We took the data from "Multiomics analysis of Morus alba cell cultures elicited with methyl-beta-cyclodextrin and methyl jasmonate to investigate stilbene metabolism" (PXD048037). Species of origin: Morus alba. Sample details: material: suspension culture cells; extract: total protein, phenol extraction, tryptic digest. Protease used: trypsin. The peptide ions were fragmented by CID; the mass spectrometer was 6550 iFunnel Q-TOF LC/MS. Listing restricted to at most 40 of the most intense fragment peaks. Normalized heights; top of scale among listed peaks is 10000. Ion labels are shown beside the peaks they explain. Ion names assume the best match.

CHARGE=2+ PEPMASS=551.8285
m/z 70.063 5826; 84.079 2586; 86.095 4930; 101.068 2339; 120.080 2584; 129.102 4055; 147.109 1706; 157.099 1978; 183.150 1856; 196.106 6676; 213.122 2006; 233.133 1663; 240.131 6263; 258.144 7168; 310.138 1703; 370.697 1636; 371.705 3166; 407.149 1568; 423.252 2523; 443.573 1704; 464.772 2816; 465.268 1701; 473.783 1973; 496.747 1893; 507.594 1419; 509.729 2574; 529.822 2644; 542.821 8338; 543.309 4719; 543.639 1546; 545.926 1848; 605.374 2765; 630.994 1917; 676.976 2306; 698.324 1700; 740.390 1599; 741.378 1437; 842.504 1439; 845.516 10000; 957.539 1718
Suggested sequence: not identified
Neutral mass: 1101.642 Da